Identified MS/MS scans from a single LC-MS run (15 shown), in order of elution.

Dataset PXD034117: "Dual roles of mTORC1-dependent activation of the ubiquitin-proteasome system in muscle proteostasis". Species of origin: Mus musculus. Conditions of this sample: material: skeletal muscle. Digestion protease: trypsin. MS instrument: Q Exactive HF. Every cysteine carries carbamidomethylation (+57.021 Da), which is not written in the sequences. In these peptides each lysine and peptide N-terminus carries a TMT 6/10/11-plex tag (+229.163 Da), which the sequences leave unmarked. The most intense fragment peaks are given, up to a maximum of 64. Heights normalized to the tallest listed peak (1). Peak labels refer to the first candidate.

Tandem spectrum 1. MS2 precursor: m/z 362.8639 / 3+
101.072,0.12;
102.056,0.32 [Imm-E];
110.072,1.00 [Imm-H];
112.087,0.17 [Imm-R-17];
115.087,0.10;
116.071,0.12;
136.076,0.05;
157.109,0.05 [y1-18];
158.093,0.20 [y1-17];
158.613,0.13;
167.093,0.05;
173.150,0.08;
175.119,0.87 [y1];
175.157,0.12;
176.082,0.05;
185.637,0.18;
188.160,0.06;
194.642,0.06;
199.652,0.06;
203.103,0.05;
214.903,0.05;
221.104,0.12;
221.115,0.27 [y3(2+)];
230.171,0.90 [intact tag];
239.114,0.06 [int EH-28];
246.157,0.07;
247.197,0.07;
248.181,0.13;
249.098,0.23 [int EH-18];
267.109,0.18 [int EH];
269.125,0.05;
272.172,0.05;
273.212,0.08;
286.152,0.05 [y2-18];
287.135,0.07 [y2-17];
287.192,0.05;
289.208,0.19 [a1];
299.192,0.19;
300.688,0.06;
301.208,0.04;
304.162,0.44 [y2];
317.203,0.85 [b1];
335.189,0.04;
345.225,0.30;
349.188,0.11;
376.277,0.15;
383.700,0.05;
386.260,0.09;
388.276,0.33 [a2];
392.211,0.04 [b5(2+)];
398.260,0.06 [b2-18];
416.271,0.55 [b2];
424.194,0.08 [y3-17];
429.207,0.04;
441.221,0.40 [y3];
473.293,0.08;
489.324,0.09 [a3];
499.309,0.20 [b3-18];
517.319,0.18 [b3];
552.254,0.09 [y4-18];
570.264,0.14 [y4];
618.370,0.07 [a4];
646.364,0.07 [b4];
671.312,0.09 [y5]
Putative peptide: SVTEHER
Assignment confidence: very high, 99%
Other contenders: nothing close
Share of listed intensity explained: 73%
Protein match: Zinc finger ZZ-type and EF-hand domain-containing protein 1 (Zzef1, Q5SSH7)
Protein positions: 883-889
Species: Mus musculus

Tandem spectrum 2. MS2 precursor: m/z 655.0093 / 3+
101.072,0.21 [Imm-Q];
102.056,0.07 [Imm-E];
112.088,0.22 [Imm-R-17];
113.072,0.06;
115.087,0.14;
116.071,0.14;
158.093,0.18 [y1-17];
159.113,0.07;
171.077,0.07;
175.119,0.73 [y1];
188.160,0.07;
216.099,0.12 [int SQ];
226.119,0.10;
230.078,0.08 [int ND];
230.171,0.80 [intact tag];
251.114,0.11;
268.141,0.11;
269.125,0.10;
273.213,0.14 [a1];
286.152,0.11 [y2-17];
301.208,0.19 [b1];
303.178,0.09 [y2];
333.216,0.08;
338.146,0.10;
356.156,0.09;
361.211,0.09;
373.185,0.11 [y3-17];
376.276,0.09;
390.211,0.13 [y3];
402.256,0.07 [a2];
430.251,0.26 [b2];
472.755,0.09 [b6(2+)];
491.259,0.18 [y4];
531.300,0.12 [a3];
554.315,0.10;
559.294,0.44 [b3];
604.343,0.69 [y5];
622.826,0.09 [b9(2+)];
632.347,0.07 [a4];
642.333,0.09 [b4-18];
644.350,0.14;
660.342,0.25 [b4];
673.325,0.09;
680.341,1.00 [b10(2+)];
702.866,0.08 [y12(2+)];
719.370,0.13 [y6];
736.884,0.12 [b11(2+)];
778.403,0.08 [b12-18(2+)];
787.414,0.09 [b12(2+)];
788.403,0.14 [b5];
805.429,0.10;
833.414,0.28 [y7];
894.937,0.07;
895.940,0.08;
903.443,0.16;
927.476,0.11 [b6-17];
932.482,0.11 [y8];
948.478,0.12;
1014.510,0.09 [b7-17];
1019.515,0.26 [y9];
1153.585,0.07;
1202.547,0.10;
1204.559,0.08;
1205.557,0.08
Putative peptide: AEETQRSVNDLTSQR
Assignment confidence: very high, 99%
Other contenders: nothing close
Share of listed intensity explained: 75%
Protein match: Myosin-7 (Myh7, Q91Z83)
Protein positions: 1263-1277
Species: Mus musculus

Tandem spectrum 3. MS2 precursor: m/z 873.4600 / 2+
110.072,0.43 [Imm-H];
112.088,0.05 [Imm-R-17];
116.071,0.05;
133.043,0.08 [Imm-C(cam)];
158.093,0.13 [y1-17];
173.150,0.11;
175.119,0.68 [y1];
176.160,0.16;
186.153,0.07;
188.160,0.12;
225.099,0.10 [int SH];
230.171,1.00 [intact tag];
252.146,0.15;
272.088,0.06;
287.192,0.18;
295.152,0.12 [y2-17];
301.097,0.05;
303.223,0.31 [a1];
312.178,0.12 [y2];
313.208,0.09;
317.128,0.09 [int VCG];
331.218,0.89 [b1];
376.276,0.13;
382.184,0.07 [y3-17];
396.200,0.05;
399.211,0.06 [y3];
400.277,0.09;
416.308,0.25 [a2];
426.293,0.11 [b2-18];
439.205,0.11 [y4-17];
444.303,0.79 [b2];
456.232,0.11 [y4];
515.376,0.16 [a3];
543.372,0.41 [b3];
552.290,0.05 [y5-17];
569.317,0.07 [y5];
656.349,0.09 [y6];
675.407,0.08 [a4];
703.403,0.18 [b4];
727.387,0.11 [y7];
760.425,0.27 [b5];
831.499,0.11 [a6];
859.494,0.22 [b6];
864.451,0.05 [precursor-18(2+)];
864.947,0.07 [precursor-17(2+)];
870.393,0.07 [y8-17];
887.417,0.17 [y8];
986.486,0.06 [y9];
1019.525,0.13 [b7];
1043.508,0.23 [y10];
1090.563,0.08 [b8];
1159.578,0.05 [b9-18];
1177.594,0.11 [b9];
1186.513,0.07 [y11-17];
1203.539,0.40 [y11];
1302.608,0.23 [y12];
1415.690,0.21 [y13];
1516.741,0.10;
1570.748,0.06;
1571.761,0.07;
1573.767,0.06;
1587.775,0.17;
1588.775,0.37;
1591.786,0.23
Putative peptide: TLVCGVCASLGSHR
Assignment confidence: very high, 99%
Other contenders: nothing close
Share of listed intensity explained: 79%
Protein match: Tripartite motif-containing protein 72 (Trim72, Q1XH17)
Protein positions: 102-115
Species: Mus musculus

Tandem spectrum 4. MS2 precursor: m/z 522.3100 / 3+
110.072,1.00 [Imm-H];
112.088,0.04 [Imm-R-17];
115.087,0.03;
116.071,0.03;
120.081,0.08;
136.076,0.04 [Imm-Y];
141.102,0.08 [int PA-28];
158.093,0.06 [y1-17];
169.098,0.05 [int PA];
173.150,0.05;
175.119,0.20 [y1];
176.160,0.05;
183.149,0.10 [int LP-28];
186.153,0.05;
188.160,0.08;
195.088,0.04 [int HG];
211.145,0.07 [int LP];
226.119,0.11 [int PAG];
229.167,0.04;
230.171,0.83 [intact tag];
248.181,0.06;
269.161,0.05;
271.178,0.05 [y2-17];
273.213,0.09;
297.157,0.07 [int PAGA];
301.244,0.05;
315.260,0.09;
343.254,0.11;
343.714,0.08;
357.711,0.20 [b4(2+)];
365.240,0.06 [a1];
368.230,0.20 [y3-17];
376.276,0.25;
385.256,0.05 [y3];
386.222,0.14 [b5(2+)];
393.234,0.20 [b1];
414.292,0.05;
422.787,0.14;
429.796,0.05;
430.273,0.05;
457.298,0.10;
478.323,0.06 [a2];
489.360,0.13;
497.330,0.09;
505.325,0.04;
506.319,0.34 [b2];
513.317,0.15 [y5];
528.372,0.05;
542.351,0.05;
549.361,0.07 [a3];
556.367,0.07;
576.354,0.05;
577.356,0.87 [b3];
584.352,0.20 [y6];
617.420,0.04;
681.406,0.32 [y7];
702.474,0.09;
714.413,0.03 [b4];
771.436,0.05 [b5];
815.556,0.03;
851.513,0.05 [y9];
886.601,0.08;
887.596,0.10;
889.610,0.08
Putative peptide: YLAHGLPAGAPLR
Assignment confidence: very high, 99%
Other contenders: nothing close
Share of listed intensity explained: 70%
Protein match: Fat storage-inducing transmembrane protein 1 (Fitm1, Q91V79)
Protein positions: 207-219
Species: Mus musculus

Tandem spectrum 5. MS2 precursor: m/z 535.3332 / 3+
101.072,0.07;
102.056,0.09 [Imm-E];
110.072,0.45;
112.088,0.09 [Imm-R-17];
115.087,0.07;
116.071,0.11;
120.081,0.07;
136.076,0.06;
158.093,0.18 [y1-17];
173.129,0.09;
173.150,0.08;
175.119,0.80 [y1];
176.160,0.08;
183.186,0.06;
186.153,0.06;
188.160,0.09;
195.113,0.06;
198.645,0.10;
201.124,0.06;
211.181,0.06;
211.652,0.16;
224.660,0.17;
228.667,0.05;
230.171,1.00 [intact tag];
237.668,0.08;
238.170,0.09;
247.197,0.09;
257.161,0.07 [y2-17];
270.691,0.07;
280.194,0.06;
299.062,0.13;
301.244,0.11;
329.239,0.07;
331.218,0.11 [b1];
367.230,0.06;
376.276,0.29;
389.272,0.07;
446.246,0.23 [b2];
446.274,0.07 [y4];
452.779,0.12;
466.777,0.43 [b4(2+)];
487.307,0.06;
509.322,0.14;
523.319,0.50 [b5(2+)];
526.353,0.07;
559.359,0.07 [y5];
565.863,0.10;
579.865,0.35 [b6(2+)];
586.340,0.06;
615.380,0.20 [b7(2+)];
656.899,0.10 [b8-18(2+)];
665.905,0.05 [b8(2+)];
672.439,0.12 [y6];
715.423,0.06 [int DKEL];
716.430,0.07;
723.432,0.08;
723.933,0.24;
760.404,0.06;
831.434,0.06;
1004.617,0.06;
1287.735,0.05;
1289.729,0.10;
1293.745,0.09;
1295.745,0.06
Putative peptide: TDKELIATVR
Assignment confidence: very high, 99%
Other contenders: nothing close
Share of listed intensity explained: 50%
Protein match: Flotillin-2 (Flot2, Q60634)
Protein positions: 278-287
Species: Mus musculus

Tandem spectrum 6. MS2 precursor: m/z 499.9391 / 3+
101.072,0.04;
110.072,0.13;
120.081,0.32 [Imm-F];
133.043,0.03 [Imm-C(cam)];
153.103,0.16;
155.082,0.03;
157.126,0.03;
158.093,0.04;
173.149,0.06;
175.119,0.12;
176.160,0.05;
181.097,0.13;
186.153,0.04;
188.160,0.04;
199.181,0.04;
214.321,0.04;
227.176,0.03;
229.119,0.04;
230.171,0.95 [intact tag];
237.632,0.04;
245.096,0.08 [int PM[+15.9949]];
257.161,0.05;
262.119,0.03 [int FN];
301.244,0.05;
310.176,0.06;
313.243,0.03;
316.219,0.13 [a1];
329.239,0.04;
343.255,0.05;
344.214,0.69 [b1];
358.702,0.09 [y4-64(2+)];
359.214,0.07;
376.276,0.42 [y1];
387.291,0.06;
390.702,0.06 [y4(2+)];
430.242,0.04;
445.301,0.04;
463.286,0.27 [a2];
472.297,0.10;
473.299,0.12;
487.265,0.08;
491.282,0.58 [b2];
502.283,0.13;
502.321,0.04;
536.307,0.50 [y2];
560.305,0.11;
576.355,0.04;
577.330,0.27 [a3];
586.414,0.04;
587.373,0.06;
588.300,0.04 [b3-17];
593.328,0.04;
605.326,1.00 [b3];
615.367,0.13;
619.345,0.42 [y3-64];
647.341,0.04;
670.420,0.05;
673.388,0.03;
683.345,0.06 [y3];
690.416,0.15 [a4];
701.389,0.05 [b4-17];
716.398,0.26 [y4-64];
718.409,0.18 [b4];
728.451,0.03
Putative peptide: NFNLPM[+15.9949]CK
Assignment confidence: very high, 99%
Other contenders: nothing close
Share of listed intensity explained: 72%
Protein match: Succinyl-CoA:3-ketoacid coenzyme A transferase 1, mitochondrial (Oxct1, Q9D0K2)
Protein positions: 229-236
Species: Mus musculus

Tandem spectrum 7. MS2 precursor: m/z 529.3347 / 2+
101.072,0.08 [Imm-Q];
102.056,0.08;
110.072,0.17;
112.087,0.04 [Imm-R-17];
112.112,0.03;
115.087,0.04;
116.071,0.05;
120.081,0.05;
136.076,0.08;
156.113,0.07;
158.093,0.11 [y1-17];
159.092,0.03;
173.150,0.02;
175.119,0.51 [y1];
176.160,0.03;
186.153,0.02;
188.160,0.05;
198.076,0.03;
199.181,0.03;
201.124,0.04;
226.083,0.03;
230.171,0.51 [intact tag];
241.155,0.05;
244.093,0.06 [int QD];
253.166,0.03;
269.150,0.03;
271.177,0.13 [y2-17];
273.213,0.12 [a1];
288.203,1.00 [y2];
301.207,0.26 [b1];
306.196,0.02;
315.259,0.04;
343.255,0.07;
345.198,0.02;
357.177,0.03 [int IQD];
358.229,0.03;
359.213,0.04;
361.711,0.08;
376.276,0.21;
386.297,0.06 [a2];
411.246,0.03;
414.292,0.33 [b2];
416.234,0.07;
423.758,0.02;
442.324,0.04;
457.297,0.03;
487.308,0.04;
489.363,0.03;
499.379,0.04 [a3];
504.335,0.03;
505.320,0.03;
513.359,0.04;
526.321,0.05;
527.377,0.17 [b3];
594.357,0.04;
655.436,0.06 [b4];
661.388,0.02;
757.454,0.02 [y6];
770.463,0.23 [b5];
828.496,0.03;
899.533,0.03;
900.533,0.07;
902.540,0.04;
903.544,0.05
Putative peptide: ALIQDIR
Assignment confidence: high, 85%
Other contenders: ALLQDLR, very low, 15%
Share of listed intensity explained: 63%

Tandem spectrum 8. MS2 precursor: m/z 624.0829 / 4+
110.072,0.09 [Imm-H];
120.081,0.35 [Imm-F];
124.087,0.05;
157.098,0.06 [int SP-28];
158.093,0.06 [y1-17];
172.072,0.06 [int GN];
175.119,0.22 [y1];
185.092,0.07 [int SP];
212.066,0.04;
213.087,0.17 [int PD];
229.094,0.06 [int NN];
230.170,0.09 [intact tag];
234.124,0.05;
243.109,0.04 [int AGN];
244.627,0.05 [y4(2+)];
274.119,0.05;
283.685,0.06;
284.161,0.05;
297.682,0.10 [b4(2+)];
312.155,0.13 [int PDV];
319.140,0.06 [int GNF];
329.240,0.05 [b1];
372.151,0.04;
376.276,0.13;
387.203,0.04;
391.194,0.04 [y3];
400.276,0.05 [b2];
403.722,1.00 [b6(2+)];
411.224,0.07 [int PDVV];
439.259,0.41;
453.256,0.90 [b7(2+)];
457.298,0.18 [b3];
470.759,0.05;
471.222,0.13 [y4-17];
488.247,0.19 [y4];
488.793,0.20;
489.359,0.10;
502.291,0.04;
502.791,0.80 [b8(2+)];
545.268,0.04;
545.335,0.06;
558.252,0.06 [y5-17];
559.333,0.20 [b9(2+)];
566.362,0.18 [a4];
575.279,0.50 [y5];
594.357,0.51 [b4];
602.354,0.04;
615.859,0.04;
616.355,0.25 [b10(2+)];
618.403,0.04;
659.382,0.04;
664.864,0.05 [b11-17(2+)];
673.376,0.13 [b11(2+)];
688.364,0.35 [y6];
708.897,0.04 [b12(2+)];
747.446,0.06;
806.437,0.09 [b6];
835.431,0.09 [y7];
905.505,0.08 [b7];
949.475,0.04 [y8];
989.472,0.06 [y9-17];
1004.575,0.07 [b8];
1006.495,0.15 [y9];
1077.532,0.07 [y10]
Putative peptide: VAGHPDVVINNAAGNFISPSER
Assignment confidence: very high, 99%
Other contenders: nothing close
Share of listed intensity explained: 83%
Protein match: 2,4-dienoyl-CoA reductase [(3E)-enoyl-CoA-producing], mitochondrial (Decr1, Q9CQ62)
Protein positions: 134-155
Species: Mus musculus

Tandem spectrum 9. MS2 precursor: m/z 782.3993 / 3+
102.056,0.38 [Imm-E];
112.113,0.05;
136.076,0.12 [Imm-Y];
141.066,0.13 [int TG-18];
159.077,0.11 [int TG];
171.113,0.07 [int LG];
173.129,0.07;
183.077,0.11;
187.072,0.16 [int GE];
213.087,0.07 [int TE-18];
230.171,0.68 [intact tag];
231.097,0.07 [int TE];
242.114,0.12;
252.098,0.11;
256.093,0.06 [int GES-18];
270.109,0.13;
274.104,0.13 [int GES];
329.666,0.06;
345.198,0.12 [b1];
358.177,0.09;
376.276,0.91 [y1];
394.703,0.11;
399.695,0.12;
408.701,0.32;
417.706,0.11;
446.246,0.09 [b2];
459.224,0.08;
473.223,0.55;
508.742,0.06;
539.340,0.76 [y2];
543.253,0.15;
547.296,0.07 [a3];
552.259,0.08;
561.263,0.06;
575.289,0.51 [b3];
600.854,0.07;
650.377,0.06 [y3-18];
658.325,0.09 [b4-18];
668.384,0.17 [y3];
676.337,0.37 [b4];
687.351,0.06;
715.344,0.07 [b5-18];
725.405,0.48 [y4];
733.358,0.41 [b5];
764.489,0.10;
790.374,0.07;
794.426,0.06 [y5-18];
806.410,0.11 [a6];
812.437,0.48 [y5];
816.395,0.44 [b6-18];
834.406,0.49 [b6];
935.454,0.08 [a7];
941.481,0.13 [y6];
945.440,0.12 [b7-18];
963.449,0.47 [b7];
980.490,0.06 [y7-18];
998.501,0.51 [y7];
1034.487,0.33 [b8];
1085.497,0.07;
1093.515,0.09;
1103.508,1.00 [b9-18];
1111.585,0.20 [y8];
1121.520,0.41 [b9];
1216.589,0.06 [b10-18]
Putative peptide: DTETGTEASILGESGEYK
Assignment confidence: very high, 99%
Other contenders: nothing close
Share of listed intensity explained: 80%
Protein match: Peptidyl-tRNA hydrolase 2, mitochondrial (Ptrh2, Q8R2Y8)
Protein positions: 51-68
Species: Mus musculus

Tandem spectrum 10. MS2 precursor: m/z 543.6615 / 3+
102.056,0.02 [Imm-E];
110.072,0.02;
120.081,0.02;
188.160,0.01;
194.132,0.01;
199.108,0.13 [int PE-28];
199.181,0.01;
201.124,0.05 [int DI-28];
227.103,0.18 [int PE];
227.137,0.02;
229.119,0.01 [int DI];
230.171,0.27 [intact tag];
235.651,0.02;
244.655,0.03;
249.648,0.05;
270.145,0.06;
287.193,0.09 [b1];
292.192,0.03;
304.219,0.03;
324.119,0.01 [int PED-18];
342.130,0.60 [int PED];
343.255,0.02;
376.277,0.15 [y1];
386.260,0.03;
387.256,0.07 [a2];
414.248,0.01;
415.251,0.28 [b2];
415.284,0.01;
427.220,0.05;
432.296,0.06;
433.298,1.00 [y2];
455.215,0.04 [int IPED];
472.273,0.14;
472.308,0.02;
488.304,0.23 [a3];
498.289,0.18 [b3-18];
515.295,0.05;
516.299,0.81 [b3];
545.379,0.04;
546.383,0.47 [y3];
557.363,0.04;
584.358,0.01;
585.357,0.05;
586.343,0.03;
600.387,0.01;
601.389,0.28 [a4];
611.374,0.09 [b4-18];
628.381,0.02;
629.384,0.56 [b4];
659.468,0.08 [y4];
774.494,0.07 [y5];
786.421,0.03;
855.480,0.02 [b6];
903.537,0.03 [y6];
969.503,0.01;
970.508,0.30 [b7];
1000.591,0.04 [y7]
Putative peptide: GQTIPEDILGK
Assignment confidence: very high, 99%
Other contenders: nothing close
Share of listed intensity explained: 86%

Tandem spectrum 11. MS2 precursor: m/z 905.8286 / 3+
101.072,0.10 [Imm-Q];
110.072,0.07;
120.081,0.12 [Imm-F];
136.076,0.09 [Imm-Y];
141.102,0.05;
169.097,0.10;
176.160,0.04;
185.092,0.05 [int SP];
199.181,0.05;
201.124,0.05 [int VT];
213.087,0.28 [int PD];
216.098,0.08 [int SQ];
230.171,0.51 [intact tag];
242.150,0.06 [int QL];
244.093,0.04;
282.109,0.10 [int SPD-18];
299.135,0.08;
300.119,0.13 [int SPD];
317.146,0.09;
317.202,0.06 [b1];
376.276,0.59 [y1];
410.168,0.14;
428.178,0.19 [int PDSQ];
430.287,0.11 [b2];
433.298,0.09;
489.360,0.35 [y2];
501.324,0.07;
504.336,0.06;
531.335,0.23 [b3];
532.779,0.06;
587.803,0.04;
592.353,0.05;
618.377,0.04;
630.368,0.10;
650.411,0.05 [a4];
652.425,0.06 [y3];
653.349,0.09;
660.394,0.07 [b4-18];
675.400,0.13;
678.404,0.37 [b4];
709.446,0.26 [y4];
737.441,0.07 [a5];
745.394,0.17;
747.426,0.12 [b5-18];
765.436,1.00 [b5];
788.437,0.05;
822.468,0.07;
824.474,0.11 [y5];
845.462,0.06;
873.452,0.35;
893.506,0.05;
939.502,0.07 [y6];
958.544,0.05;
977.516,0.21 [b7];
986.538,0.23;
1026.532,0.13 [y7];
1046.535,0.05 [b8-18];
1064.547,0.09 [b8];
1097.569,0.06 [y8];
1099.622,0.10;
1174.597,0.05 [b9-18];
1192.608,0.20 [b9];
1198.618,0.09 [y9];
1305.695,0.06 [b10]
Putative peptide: SLTFSPDSQLLVTASDDGYIK
Assignment confidence: very high, 99%
Other contenders: nothing close
Share of listed intensity explained: 71%
Protein match: Superkiller complex protein 8 (Skic8, Q9ERF3)
Protein positions: 195-215
Species: Mus musculus

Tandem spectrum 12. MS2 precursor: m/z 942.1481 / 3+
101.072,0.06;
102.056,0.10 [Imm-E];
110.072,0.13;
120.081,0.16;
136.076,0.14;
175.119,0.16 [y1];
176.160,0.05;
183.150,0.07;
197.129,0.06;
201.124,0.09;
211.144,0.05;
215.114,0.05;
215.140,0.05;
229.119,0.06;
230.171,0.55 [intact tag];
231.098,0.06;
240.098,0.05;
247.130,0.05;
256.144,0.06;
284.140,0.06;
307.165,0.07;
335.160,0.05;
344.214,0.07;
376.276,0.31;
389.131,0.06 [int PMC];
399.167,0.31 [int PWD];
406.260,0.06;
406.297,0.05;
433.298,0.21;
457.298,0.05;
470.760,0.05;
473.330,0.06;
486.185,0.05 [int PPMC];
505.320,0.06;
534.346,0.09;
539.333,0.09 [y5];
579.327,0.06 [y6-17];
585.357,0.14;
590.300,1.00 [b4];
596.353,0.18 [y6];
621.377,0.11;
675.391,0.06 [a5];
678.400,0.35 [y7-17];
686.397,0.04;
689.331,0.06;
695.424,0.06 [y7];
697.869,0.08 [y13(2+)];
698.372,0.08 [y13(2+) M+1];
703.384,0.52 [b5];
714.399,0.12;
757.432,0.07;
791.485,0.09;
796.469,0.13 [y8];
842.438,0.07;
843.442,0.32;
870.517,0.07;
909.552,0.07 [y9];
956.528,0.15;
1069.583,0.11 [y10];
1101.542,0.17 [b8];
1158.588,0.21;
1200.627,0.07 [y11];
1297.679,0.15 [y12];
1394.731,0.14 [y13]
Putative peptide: TSGDIPWDLESPPMCITVGPGPIR
Assignment confidence: very high, 99%
Other contenders: nothing close
Share of listed intensity explained: 54%
Protein match: Rho guanine nucleotide exchange factor 10-like protein (Arhgef10l, A2AWP8)
Protein positions: 950-973
Species: Mus musculus

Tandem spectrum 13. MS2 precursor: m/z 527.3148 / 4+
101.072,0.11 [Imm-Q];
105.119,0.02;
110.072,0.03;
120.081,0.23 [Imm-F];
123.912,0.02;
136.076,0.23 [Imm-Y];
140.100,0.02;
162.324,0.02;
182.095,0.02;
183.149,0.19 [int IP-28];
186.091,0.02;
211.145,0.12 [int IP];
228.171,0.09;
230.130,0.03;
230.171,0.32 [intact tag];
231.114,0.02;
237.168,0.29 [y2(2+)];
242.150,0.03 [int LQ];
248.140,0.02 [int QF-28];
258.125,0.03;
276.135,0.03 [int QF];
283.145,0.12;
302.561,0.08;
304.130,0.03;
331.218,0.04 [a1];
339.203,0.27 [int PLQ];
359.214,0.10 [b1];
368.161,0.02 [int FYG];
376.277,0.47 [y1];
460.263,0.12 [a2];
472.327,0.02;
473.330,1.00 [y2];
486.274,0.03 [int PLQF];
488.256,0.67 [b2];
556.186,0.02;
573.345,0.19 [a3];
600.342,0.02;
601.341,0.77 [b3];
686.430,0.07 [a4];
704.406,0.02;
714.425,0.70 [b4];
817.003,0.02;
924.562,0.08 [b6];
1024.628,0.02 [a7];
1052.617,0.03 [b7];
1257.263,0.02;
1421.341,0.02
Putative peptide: EELIPLQFYGTLPK
Assignment confidence: very high, 99%
Other contenders: nothing close
Share of listed intensity explained: 90%
Protein match: Cardiomyopathy-associated protein 5 (Cmya5, Q70KF4)
Protein positions: 237-250
Species: Mus musculus

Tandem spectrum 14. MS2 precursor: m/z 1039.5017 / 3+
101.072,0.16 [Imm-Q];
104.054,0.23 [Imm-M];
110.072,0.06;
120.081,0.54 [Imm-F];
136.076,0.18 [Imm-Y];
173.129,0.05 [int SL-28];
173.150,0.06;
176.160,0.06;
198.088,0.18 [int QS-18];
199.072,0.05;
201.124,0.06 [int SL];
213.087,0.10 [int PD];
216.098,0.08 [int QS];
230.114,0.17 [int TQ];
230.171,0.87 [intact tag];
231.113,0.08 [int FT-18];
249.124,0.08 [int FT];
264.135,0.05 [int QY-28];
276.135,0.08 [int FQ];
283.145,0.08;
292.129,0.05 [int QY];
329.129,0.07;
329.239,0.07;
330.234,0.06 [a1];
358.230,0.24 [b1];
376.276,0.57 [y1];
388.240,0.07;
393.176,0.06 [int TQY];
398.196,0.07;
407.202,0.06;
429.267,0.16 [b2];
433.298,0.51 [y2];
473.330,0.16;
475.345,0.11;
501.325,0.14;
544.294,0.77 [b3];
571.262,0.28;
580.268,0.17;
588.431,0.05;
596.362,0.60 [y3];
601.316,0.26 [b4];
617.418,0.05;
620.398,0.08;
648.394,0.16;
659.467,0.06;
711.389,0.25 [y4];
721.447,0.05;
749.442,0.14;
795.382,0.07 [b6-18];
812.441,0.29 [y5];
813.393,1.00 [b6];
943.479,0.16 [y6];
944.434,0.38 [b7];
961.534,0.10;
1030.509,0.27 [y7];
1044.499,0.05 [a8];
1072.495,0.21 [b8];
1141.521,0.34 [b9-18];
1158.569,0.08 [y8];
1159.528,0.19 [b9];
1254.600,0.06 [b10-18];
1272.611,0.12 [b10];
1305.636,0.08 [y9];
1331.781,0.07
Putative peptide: QADGPDMQSLFTQYFQSMTDYGK
Assignment confidence: very high, 99%
Other contenders: nothing close
Share of listed intensity explained: 81%
Protein match: Apolipoprotein A-II (Apoa2, P09813)
Protein positions: 24-46
Species: Mus musculus

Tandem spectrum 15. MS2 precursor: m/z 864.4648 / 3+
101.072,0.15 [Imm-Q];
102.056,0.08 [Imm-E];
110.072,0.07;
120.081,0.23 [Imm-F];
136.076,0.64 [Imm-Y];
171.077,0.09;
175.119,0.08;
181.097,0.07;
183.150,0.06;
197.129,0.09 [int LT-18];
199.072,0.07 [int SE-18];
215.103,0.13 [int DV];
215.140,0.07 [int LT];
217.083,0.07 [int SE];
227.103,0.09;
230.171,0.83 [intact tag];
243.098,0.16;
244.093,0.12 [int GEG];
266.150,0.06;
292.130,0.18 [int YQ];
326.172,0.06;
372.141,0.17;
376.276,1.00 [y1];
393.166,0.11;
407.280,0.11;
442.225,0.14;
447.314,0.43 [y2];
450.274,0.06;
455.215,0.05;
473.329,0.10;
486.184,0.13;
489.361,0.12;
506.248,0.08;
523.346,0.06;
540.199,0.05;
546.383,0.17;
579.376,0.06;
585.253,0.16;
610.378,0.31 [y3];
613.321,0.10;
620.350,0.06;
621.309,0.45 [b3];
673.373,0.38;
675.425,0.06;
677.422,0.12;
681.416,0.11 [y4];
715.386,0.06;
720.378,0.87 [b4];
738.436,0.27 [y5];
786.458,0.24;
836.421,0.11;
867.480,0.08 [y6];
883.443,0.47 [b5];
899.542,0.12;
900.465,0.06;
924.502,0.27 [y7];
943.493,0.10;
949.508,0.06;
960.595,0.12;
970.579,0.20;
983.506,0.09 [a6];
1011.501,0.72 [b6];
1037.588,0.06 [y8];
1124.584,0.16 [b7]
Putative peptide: FEDVYQLTSELLGEGAYAK
Assignment confidence: very high, 99%
Other contenders: nothing close
Share of listed intensity explained: 66%
Protein match: MAP kinase-interacting serine/threonine-protein kinase 1 (Mknk1, O08605)
Protein positions: 44-62
Species: Mus musculus
Likely also present: SLQDIIAILGM[+15.9949]DELSEEDK, charge 3, m/z 865.13; its peaks: 620.350 = y3, 673.373 = b4, 786.458 = b5, 836.421 = y5, 899.542 = b6, 949.508 = y6, 970.579 = b7